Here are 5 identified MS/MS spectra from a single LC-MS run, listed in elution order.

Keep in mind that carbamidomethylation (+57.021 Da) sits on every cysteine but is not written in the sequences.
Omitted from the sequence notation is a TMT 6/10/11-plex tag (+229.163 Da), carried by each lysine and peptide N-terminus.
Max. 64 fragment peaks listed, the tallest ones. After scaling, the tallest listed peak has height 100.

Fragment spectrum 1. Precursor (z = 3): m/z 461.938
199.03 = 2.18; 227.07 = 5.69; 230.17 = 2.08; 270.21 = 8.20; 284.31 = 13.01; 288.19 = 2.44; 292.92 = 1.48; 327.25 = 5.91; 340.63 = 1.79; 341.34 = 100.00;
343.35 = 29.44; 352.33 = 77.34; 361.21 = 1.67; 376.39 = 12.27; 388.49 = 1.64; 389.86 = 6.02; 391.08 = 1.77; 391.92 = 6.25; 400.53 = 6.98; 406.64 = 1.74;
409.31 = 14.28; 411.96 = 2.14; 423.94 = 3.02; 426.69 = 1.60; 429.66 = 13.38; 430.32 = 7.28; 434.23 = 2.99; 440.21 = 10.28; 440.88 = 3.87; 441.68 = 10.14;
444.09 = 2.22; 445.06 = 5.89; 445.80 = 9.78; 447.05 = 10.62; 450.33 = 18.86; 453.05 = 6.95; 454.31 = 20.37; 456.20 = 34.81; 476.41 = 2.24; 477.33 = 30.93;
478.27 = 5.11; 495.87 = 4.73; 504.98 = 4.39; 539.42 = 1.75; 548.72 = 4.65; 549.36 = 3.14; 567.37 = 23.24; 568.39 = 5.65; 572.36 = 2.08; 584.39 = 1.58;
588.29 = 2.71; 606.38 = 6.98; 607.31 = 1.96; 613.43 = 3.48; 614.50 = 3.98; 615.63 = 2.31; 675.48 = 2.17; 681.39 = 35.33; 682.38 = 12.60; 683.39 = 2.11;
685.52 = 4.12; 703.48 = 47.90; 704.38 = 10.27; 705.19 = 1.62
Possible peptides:
1. ISHNPETK | 99%
Molecular formula: C55[13C]8H104N14[15N]2O18 | Measured neutral mass: 1382.792 Da
Peak annotations:
199.03 = 2.18 unknown; 227.07 = 5.69 unknown; 230.17 = 2.08 unknown; 270.21 = 8.20 unknown; 284.31 = 13.01 b3++; 288.19 = 2.44 unknown; 292.92 = 1.48 unknown; 327.25 = 5.91 unknown; 340.63 = 1.79 unknown; 341.34 = 100.00 b4++;
343.35 = 29.44 b1 or y4-H2O++; 352.33 = 77.34 y4++; 361.21 = 1.67 unknown; 376.39 = 12.27 y1; 388.49 = 1.64 unknown; 389.86 = 6.02 b5++; 391.08 = 1.77 unknown; 391.92 = 6.25 unknown; 400.53 = 6.98 unknown; 406.64 = 1.74 unknown;
409.31 = 14.28 y5++; 411.96 = 2.14 unknown; 423.94 = 3.02 unknown; 426.69 = 1.60 unknown; 429.66 = 13.38 unknown; 430.32 = 7.28 b2; 434.23 = 2.99 unknown; 440.21 = 10.28 unknown; 440.88 = 3.87 unknown; 441.68 = 10.14 unknown;
444.09 = 2.22 unknown; 445.06 = 5.89 unknown; 445.80 = 9.78 unknown; 447.05 = 10.62 unknown; 450.33 = 18.86 unknown; 453.05 = 6.95 unknown; 454.31 = 20.37 b6++; 456.20 = 34.81 p-H2O+++; 476.41 = 2.24 unknown; 477.33 = 30.93 y2;
478.27 = 5.11 y2 M+1; 495.87 = 4.73 unknown; 504.98 = 4.39 unknown; 539.42 = 1.75 unknown; 548.72 = 4.65 unknown; 549.36 = 3.14 b3-H2O; 567.37 = 23.24 b3; 568.39 = 5.65 b3 M+1; 572.36 = 2.08 unknown; 584.39 = 1.58 unknown;
588.29 = 2.71 unknown; 606.38 = 6.98 y3; 607.31 = 1.96 y3 M+1; 613.43 = 3.48 unknown; 614.50 = 3.98 unknown; 615.63 = 2.31 unknown; 675.48 = 2.17 unknown; 681.39 = 35.33 b4; 682.38 = 12.60 b4 M+1; 683.39 = 2.11 unknown;
685.52 = 4.12 unknown; 703.48 = 47.90 y4; 704.38 = 10.27 y4 M+1; 705.19 = 1.62 unknown

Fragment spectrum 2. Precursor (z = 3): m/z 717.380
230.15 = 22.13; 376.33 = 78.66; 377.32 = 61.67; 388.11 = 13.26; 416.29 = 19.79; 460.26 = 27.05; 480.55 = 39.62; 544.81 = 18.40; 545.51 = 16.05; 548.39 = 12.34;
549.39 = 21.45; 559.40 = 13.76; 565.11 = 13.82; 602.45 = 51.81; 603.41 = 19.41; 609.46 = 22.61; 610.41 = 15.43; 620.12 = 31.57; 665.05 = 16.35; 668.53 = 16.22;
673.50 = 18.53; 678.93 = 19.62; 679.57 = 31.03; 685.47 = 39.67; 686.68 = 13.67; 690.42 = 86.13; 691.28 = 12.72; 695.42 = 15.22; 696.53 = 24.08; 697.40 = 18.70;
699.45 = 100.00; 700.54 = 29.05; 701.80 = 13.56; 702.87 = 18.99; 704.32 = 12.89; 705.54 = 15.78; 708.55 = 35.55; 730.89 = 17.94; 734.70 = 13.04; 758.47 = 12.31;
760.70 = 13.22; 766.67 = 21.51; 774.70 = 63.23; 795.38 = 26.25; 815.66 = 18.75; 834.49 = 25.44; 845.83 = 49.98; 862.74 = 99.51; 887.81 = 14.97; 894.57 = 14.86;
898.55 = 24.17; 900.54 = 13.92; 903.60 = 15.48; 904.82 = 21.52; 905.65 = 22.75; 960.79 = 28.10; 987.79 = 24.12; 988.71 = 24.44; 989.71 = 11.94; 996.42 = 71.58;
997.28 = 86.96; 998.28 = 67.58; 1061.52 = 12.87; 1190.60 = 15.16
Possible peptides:
1. DDTENQEEKPEK picked at isotope +1 | 98%
Molecular formula: C82[13C]12H152N19[15N]3O34 | Measured neutral mass: 2149.118 Da (M+1 peak)
Peak annotations:
230.15 = 22.13 unknown; 376.33 = 78.66 y1; 377.32 = 61.67 unknown; 388.11 = 13.26 unknown; 416.29 = 19.79 unknown; 460.26 = 27.05 b2; 480.55 = 39.62 y4++; 544.81 = 18.40 unknown; 545.51 = 16.05 unknown; 548.39 = 12.34 unknown;
549.39 = 21.45 unknown; 559.40 = 13.76 unknown; 565.11 = 13.82 unknown; 602.45 = 51.81 y3; 603.41 = 19.41 y3 M+1; 609.46 = 22.61 y6++; 610.41 = 15.43 unknown; 620.12 = 31.57 unknown; 665.05 = 16.35 unknown; 668.53 = 16.22 unknown;
673.50 = 18.53 y7++; 678.93 = 19.62 unknown; 679.57 = 31.03 unknown; 685.47 = 39.67 unknown; 686.68 = 13.67 unknown; 690.42 = 86.13 b4; 691.28 = 12.72 b4 M+1; 695.42 = 15.22 unknown; 696.53 = 24.08 unknown; 697.40 = 18.70 unknown;
699.45 = 100.00 unknown; 700.54 = 29.05 unknown; 701.80 = 13.56 unknown; 702.87 = 18.99 unknown; 704.32 = 12.89 unknown; 705.54 = 15.78 unknown; 708.55 = 35.55 unknown; 730.89 = 17.94 y8++; 734.70 = 13.04 unknown; 758.47 = 12.31 unknown;
760.70 = 13.22 unknown; 766.67 = 21.51 unknown; 774.70 = 63.23 b9++; 795.38 = 26.25 y9++; 815.66 = 18.75 unknown; 834.49 = 25.44 unknown; 845.83 = 49.98 y10++; 862.74 = 99.51 unknown; 887.81 = 14.97 b11++; 894.57 = 14.86 unknown;
898.55 = 24.17 unknown; 900.54 = 13.92 unknown; 903.60 = 15.48 unknown; 904.82 = 21.52 unknown; 905.65 = 22.75 unknown; 960.79 = 28.10 unknown; 987.79 = 24.12 unknown; 988.71 = 24.44 unknown; 989.71 = 11.94 unknown; 996.42 = 71.58 unknown;
997.28 = 86.96 unknown; 998.28 = 67.58 unknown; 1061.52 = 12.87 b7; 1190.60 = 15.16 b8

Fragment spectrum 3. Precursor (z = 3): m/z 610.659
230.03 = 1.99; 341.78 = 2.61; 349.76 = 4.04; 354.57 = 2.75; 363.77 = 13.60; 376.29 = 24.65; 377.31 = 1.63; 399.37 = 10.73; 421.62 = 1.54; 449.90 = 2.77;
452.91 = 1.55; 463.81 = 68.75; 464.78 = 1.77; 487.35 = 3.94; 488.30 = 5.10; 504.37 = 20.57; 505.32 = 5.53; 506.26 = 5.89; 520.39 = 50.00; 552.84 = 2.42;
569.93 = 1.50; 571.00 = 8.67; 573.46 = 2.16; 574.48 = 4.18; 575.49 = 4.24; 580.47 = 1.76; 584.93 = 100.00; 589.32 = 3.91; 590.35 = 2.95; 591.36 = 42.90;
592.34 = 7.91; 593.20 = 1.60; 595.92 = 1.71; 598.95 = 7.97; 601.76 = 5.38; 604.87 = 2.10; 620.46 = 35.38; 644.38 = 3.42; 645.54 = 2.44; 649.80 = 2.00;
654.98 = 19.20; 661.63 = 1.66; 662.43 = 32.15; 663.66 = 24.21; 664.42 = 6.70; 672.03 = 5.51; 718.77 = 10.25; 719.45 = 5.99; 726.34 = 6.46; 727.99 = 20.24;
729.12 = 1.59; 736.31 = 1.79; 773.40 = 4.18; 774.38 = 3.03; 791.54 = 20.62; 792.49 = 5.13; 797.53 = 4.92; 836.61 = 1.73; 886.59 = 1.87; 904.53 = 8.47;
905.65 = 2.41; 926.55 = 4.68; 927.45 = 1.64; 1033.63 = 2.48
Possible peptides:
1. EETHAELEASQK | 99%
Molecular formula: C72[13C]8H130N18[15N]2O28 | Measured neutral mass: 1828.955 Da
Peak annotations:
230.03 = 1.99 unknown; 341.78 = 2.61 unknown; 349.76 = 4.04 unknown; 354.57 = 2.75 unknown; 363.77 = 13.60 b4++; 376.29 = 24.65 y1; 377.31 = 1.63 y1 M+1; 399.37 = 10.73 b5++; 421.62 = 1.54 unknown; 449.90 = 2.77 unknown;
452.91 = 1.55 unknown; 463.81 = 68.75 b6++; 464.78 = 1.77 unknown; 487.35 = 3.94 y2-NH3; 488.30 = 5.10 b2; 504.37 = 20.57 y2; 505.32 = 5.53 y2 M+1; 506.26 = 5.89 unknown; 520.39 = 50.00 b7++; 552.84 = 2.42 y8++;
569.93 = 1.50 unknown; 571.00 = 8.67 unknown; 573.46 = 2.16 y3-H2O; 574.48 = 4.18 unknown; 575.49 = 4.24 unknown; 580.47 = 1.76 unknown; 584.93 = 100.00 b8++; 589.32 = 3.91 b3; 590.35 = 2.95 unknown; 591.36 = 42.90 y3;
592.34 = 7.91 y3 M+1; 593.20 = 1.60 unknown; 595.92 = 1.71 unknown; 598.95 = 7.97 unknown; 601.76 = 5.38 unknown; 604.87 = 2.10 unknown; 620.46 = 35.38 b9++; 644.38 = 3.42 y4-H2O; 645.54 = 2.44 unknown; 649.80 = 2.00 unknown;
654.98 = 19.20 b10-H2O++; 661.63 = 1.66 unknown; 662.43 = 32.15 y4; 663.66 = 24.21 unknown; 664.42 = 6.70 unknown; 672.03 = 5.51 y10++; 718.77 = 10.25 b11-H2O++; 719.45 = 5.99 unknown; 726.34 = 6.46 b4; 727.99 = 20.24 b11++;
729.12 = 1.59 unknown; 736.31 = 1.79 unknown; 773.40 = 4.18 y5-H2O; 774.38 = 3.03 unknown; 791.54 = 20.62 y5; 792.49 = 5.13 y5 M+1; 797.53 = 4.92 b5; 836.61 = 1.73 unknown; 886.59 = 1.87 unknown; 904.53 = 8.47 y6;
905.65 = 2.41 y6 M+1; 926.55 = 4.68 b6; 927.45 = 1.64 b6 M+1; 1033.63 = 2.48 y7

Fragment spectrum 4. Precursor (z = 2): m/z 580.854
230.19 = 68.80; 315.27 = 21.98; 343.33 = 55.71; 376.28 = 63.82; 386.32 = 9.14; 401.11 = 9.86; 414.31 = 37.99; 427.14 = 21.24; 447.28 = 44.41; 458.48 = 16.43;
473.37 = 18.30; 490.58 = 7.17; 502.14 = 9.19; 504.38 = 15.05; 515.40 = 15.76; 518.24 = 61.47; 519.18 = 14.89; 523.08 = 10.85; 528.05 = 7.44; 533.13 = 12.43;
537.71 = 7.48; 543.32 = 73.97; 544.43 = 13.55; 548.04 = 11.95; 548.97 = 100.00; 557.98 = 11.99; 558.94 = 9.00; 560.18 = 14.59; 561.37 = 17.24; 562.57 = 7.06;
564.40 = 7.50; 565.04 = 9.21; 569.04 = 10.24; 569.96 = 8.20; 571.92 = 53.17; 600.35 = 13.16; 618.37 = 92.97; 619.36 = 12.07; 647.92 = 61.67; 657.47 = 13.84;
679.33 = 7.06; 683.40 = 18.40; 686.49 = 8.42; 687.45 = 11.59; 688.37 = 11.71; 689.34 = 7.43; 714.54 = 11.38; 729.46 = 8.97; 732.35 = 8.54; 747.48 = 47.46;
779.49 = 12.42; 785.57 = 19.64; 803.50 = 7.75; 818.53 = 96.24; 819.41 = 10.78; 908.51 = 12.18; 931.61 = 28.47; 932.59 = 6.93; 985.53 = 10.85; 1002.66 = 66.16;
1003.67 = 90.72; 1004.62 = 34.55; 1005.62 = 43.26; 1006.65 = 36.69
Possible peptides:
1. LAEGGGAK | 98%
Molecular formula: C45[13C]8H91N11[15N]2O15 | Measured neutral mass: 1159.693 Da
Peak annotations:
230.19 = 68.80 unknown; 315.27 = 21.98 a1; 343.33 = 55.71 b1; 376.28 = 63.82 y1; 386.32 = 9.14 a2; 401.11 = 9.86 unknown; 414.31 = 37.99 b2; 427.14 = 21.24 unknown; 447.28 = 44.41 y2; 458.48 = 16.43 unknown;
473.37 = 18.30 unknown; 490.58 = 7.17 unknown; 502.14 = 9.19 unknown; 504.38 = 15.05 y3; 515.40 = 15.76 a3; 518.24 = 61.47 unknown; 519.18 = 14.89 unknown; 523.08 = 10.85 unknown; 528.05 = 7.44 unknown; 533.13 = 12.43 unknown;
537.71 = 7.48 unknown; 543.32 = 73.97 b3; 544.43 = 13.55 b3 M+1; 548.04 = 11.95 unknown; 548.97 = 100.00 unknown; 557.98 = 11.99 unknown; 558.94 = 9.00 unknown; 560.18 = 14.59 unknown; 561.37 = 17.24 y4; 562.57 = 7.06 y4 M+1;
564.40 = 7.50 unknown; 565.04 = 9.21 unknown; 569.04 = 10.24 unknown; 569.96 = 8.20 unknown; 571.92 = 53.17 p-H2O++; 600.35 = 13.16 b4; 618.37 = 92.97 y5; 619.36 = 12.07 y5 M+1; 647.92 = 61.67 unknown; 657.47 = 13.84 b5;
679.33 = 7.06 unknown; 683.40 = 18.40 unknown; 686.49 = 8.42 unknown; 687.45 = 11.59 unknown; 688.37 = 11.71 unknown; 689.34 = 7.43 unknown; 714.54 = 11.38 b6; 729.46 = 8.97 y6-H2O; 732.35 = 8.54 unknown; 747.48 = 47.46 y6;
779.49 = 12.42 unknown; 785.57 = 19.64 b7; 803.50 = 7.75 unknown; 818.53 = 96.24 y7; 819.41 = 10.78 y7 M+1; 908.51 = 12.18 unknown; 931.61 = 28.47 unknown; 932.59 = 6.93 unknown; 985.53 = 10.85 unknown; 1002.66 = 66.16 unknown;
1003.67 = 90.72 unknown; 1004.62 = 34.55 unknown; 1005.62 = 43.26 unknown; 1006.65 = 36.69 unknown

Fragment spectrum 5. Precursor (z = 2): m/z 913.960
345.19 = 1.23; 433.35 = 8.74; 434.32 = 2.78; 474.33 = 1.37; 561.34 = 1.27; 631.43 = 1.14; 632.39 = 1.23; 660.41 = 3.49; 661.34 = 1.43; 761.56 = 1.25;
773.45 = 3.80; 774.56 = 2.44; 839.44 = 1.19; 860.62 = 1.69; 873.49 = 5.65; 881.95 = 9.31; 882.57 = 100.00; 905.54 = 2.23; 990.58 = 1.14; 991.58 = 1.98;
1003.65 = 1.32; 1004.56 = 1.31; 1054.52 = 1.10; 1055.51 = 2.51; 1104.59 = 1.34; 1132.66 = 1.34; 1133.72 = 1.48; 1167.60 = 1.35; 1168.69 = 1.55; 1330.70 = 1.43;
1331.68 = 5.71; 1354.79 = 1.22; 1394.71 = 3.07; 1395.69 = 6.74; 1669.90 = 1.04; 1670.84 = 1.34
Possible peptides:
1. DESVITEEM[+15.9949]N[+0.9840]GK | 85%
Molecular formula: C70[13C]8H129N15[15N]2O30S | Measured neutral mass: 1825.905 Da
Peak annotations:
345.19 = 1.23 unknown; 433.35 = 8.74 y2; 434.32 = 2.78 y2 M+1; 474.33 = 1.37 b2; 561.34 = 1.27 b3; 631.43 = 1.14 unknown; 632.39 = 1.23 unknown; 660.41 = 3.49 b4; 661.34 = 1.43 b4 M+1; 761.56 = 1.25 unknown;
773.45 = 3.80 b5; 774.56 = 2.44 b5 M+1; 839.44 = 1.19 unknown; 860.62 = 1.69 unknown; 873.49 = 5.65 unknown; 881.95 = 9.31 unknown; 882.57 = 100.00 unknown; 905.54 = 2.23 unknown; 990.58 = 1.14 unknown; 991.58 = 1.98 unknown;
1003.65 = 1.32 unknown; 1004.56 = 1.31 unknown; 1054.52 = 1.10 unknown; 1055.51 = 2.51 unknown; 1104.59 = 1.34 unknown; 1132.66 = 1.34 b8; 1133.72 = 1.48 unknown; 1167.60 = 1.35 unknown; 1168.69 = 1.55 unknown; 1330.70 = 1.43 unknown;
1331.68 = 5.71 unknown; 1354.79 = 1.22 unknown; 1394.71 = 3.07 b10; 1395.69 = 6.74 unknown; 1669.90 = 1.04 unknown; 1670.84 = 1.34 unknown

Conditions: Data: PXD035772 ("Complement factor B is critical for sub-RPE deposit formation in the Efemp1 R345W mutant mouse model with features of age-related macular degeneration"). This one is from Mus musculus. Digested with trypsin. The fragmentation method was CID, and the measurements were made on Orbitrap Fusion Lumos. Fragments were measured at unit resolution, so match them within 0.5 m/z.